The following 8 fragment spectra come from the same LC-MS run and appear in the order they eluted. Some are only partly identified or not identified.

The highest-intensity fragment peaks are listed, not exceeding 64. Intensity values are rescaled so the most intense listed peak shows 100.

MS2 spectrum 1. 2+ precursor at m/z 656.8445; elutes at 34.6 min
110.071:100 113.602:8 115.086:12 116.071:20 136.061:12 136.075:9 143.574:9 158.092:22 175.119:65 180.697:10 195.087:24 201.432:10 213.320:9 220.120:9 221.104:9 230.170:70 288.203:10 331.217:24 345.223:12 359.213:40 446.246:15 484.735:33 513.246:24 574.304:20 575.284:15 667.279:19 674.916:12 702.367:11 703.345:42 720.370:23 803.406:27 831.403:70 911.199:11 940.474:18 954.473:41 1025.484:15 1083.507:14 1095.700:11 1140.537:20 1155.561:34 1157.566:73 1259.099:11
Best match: [TMT6plex]-ESQQ[Deamidated]QHGLR
Estimated confidence: likely, 65%
Close rivals: [TMT6plex]-ESQ[Deamidated]QQHGLR [long shot, 20%]; [TMT6plex]-ESQQQ[Deamidated]HGLR [long shot, 15%]
The doubt is over which residue is modified.
Ions assigned under the best match: {"imm. H": 110.071, "b5": 831.403, "cleaved tag": 230.170, "y1": 175.119, "b4": 703.345, "y8": 954.473, "b1": 359.213, "b6^2": 484.735, "a5": 803.406, "HG internal": 195.087, "b7^2": 513.246, "a1": 331.217, "y1-NH3": 158.092, "b3": 574.304, "b7": 1025.484, "b2": 446.246, "y3": 345.223, "y2": 288.203}

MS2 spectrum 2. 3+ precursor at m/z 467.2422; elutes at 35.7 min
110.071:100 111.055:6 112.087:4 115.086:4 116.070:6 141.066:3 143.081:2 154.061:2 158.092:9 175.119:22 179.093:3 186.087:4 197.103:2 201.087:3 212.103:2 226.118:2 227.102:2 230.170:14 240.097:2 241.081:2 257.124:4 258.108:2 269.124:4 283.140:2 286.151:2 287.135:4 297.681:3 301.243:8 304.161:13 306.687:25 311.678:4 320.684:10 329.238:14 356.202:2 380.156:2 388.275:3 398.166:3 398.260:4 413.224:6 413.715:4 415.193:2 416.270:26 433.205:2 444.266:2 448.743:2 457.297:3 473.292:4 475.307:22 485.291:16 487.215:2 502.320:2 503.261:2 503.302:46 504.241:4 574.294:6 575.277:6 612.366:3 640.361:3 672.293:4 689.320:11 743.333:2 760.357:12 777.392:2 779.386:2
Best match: [TMT6plex]-VSSHANAAQ[Deamidated]ER
Estimated confidence: near certain, 99%
Share of listed intensity explained: 80% | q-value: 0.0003
Ions assigned: {"imm. H": 110.071, "b3": 503.302, "b2": 416.270, "a3": 475.307, "y1": 175.119, "b3-H2O": 485.291, "cleaved tag": 230.170, "b1": 329.238, "y2": 304.161, "y7": 760.357, "y6": 689.320, "b4^2": 320.684, "y1-NH3": 158.092, "a1": 301.243, "y5": 575.277, "b6^2": 413.224, "AN internal": 186.087, "y6-NH3": 672.293, "ANA internal": 257.124, "b4-H2O^2": 311.678, "y2-NH3": 287.135, "imm. R-NH3": 112.087, "y4": 504.241, "b2-H2O": 398.260, "AA-CO internal": 115.086, "a4": 612.366, "AQ[Deamidated] internal": 201.087, "a2": 388.275, "b4": 640.361, "b5^2": 356.202, "y3-H2O": 415.193, "b7^2": 448.743, "y3": 433.205, "y7-NH3": 743.333, "y4-NH3": 487.215, "y2-H2O": 286.151, "AA internal": 143.081}

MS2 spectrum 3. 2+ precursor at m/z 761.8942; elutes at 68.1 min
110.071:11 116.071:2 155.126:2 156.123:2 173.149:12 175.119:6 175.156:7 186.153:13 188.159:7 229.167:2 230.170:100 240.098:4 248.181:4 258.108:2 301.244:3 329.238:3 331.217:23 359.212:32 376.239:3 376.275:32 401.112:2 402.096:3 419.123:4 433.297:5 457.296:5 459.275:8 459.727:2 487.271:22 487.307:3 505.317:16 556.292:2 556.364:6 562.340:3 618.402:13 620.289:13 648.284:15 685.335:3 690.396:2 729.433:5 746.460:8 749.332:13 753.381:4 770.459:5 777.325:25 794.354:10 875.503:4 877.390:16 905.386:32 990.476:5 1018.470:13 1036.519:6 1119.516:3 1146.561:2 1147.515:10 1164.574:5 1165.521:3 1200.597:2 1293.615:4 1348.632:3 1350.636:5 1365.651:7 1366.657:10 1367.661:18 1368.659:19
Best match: [TMT6plex]-EQ[Deamidated]C[Carbamidomethyl]EQLEK[TMT6plex]
Estimated confidence: very likely, 95%
Share of listed intensity explained: 64% | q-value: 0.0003
Ions assigned: {"cleaved tag": 230.170, "b1": 359.212, "y1": 376.275, "b5": 905.386, "b4": 777.325, "a1": 331.217, "y2": 505.317, "a5": 877.390, "b3": 648.284, "b6": 1018.470, "a4": 749.332, "y3": 618.402, "a3": 620.289, "b7": 1147.515, "y4": 746.460, "y7": 1164.574, "y4-NH3": 729.433, "a6": 990.476, "y5": 875.503, "Q[Deamidated]C[Carbamidomethyl]E internal": 419.123, "EQ-H2O internal": 240.098, "precursor-NH3^2": 753.381, "y2-H2O": 487.307, "a7": 1119.516, "Q[Deamidated]C[Carbamidomethyl]E-H2O internal": 401.112, "EQ internal": 258.108, "y7-H2O": 1146.561}

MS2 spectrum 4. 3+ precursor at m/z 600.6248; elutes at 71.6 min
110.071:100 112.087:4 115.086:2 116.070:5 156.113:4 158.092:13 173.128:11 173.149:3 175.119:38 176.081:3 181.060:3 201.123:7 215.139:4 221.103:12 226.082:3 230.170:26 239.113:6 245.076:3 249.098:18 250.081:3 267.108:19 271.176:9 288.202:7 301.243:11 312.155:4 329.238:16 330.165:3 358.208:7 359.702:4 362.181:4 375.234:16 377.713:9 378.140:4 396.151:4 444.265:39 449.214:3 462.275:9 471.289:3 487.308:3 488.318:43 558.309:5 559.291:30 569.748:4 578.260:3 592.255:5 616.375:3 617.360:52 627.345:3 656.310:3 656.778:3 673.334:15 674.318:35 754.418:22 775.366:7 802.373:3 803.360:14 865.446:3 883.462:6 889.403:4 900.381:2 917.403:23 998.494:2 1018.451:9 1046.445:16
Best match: [TMT6plex]-VDNDEN[Deamidated]EHQ[Deamidated]LSLR
Estimated confidence: likely, 70%
Close rivals: [TMT6plex]-VDN[Deamidated]DENEHQ[Deamidated]LSLR [long shot, 25%]
The doubt is over which residue is modified.
Ions assigned under the best match: {"imm. H": 110.071, "y5": 617.360, "y4": 488.318, "b2": 444.265, "y1": 175.119, "cleaved tag": 230.170, "b6": 917.403, "y6": 754.418, "EH internal": 267.108, "EH-H2O internal": 249.098, "y3": 375.234, "b1": 329.238, "b7": 1046.445, "b4": 673.334, "y1-NH3": 158.092, "a1": 301.243, "LS-CO internal": 173.128, "y6^2": 377.713, "a7": 1018.451, "y2-NH3": 271.176, "y3-NH3": 358.208, "y2": 288.202, "LS internal": 201.123, "EH-CO internal": 239.113, "y7": 883.462, "b3": 558.309, "b8^2": 592.255, "Q[Deamidated]LS-H2O internal": 312.155, "EHQ[Deamidated]-H2O internal": 378.140, "imm. R-NH3": 112.087, "a6": 889.403, "EHQ[Deamidated] internal": 396.151, "y4-NH3": 471.289, "b4-NH3": 656.310, "y7-H2O": 865.446, "b5": 802.373, "DE internal": 245.076, "b9^2": 656.778, "Q[Deamidated]LS internal": 330.165, "y8": 998.494, "b6-NH3": 900.381}

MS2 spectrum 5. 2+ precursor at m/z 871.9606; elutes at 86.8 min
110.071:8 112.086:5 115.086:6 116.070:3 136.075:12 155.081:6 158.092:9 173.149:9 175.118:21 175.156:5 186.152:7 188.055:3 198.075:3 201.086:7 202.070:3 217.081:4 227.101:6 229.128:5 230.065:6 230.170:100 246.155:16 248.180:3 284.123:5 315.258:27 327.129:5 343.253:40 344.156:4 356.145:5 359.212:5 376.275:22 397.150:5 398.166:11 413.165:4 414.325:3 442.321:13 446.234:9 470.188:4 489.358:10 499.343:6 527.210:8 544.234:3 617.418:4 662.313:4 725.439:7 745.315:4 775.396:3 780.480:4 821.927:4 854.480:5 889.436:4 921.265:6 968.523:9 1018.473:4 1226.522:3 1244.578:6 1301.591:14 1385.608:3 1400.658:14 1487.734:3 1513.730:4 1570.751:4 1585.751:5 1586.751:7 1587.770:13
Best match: [TMT6plex]-IVGPEENLSQ[Deamidated]AEAR
Estimated confidence: near certain, 98%
Share of listed intensity explained: 60% | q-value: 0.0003
Ions assigned: {"cleaved tag": 230.170, "b1": 343.253, "a1": 315.258, "y1": 175.118, "y2": 246.155, "y12": 1301.591, "y13": 1400.658, "b2": 442.321, "y4": 446.234, "y1-NH3": 158.092, "b7": 968.523, "b5": 725.439, "y11": 1244.578, "b3": 499.343, "imm. R-NH3": 112.086, "y2-NH3": 229.128, "PEE internal": 356.145, "GPE internal": 284.123, "b6": 854.480, "y8": 889.436, "PEEN internal": 470.188, "GPEE internal": 413.165, "y9": 1018.473, "y6": 662.313, "a2": 414.325, "y7": 775.396}

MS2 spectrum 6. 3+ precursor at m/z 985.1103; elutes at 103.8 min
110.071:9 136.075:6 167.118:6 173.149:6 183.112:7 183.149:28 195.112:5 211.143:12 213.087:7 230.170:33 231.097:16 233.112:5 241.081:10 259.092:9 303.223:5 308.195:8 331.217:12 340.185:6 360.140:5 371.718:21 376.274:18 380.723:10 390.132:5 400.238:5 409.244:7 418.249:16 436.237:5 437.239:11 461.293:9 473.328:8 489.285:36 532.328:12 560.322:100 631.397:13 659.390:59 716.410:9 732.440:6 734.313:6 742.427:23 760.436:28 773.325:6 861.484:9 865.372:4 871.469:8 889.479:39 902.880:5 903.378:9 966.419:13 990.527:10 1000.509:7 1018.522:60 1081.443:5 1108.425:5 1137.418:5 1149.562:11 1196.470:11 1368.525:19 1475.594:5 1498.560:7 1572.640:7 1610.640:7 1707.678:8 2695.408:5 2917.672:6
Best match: [TMT6plex]-TSAAVTEEMPPLEGDDDTSRMEEVD
Estimated confidence: near certain, 99%
Share of listed intensity explained: 81% | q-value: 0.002
Ions assigned: {"b4": 560.322, "b8": 1018.522, "b5": 659.390, "b7": 889.479, "b3": 489.285, "cleaved tag": 230.170, "PL-CO internal": 183.149, "b6": 760.436, "b6-H2O": 742.427, "y12": 1368.525, "b2": 418.249, "TE internal": 231.097, "a5": 631.397, "y8": 966.419, "b1": 331.217, "a4": 532.328, "PL internal": 211.143, "b9": 1149.562, "PPLE internal": 437.239, "y10": 1196.470, "a8": 990.527, "EE-H2O internal": 241.081, "EE internal": 259.092, "a3": 461.293, "y16^2 M+1": 903.378, "a7": 861.484, "b7-H2O": 871.469, "PPL internal": 308.195, "y14": 1610.640, "b8-H2O": 1000.509, "TE-H2O internal": 213.087, "PP-CO internal": 167.118, "a6": 732.440, "PLE internal": 340.185, "TEE internal": 360.140, "a1": 303.223, "EEM internal": 390.132, "y16^2": 902.880, "PP internal": 195.112, "b2-H2O": 400.238, "y9": 1081.443, "y2": 233.112, "y7": 865.372}

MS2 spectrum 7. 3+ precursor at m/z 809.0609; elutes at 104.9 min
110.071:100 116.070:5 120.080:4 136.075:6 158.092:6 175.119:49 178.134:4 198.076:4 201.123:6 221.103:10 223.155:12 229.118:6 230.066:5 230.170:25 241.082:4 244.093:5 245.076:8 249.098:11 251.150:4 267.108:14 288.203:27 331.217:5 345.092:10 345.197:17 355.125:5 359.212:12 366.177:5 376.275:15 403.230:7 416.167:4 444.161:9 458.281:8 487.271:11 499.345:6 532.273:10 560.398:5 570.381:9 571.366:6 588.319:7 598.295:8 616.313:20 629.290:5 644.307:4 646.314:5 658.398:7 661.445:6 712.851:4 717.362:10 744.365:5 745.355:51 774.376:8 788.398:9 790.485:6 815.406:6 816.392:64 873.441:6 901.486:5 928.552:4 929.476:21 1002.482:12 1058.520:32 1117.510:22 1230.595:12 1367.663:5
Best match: [TMT6plex]-EQQ[Deamidated]EAIEHIDEVQNEIDR
Estimated confidence: very likely, 95%
Share of listed intensity explained: 74% | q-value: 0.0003
Ions assigned: {"imm. H": 110.071, "b5": 816.392, "b4": 745.355, "y1": 175.119, "b7": 1058.520, "cleaved tag": 230.170, "y9": 1117.510, "b6": 929.476, "b3": 616.313, "EH internal": 267.108, "y8": 1002.482, "HI-CO internal": 223.155, "b1": 359.212, "y10": 1230.595, "b2": 487.271, "EH-H2O internal": 249.098, "a4": 717.362, "y4": 532.273, "a5": 788.398, "DE internal": 245.076, "b8^2": 598.295, "y6": 774.376, "a3": 588.319, "y3": 403.230, "y7": 873.441, "y1-NH3": 158.092, "ID-CO internal": 201.123, "ID internal": 229.118, "HID internal": 366.177, "y5-NH3": 629.290, "y5": 646.314, "NE internal": 244.093, "a1": 331.217, "a6": 901.486, "y11": 1367.663, "HI internal": 251.150}

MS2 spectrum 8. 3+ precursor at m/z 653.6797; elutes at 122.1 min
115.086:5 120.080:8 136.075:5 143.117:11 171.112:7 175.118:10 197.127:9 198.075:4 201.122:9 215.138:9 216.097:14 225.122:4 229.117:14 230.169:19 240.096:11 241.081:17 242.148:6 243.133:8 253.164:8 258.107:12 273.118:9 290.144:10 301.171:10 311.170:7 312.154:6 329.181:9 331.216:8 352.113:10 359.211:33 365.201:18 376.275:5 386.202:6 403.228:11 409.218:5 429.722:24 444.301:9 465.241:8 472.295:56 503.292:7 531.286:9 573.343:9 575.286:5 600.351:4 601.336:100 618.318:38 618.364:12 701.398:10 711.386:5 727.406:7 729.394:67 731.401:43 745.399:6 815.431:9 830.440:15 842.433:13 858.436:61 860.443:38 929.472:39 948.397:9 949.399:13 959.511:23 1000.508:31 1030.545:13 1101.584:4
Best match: [TMT6plex]-EIEQEAAVELSQLRD
Estimated confidence: near certain, 99%
Share of listed intensity explained: 78% | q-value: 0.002
Ions assigned: {"b3": 601.336, "b4": 729.394, "b5": 858.436, "b2": 472.295, "y6": 731.401, "b6": 929.472, "y7": 860.443, "y5": 618.318, "b1": 359.211, "b7": 1000.508, "y8": 959.511, "cleaved tag": 230.169, "a5": 830.440, "VE internal": 229.117, "SQ internal": 216.097, "y9": 1030.545, "y7-H2O": 842.433, "EQ internal": 258.107, "AV-CO internal": 143.117, "y3": 403.228, "EQ-H2O internal": 240.096, "y2": 290.144, "a4": 701.398, "IE-CO internal": 215.138, "y4": 531.286, "a3": 573.343, "LS internal": 201.122, "y2-NH3": 273.118, "LSQ internal": 329.181, "a2": 444.301, "IE internal": 243.133, "a1": 331.216, "AV internal": 171.112, "LSQ-H2O internal": 311.170, "y3-NH3": 386.202, "QL internal": 242.148, "b4-H2O": 711.386, "IE-H2O internal": 225.122, "y10": 1101.584}

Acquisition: This one is from Homo sapiens. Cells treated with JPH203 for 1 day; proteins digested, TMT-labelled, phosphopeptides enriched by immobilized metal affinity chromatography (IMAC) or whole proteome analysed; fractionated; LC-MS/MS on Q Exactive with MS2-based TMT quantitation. Recorded for this sample: strain: HuCCT1; material: biliary tract cancer cells; extract: whole proteome. Protease: trypsin. The data come from Q Exactive.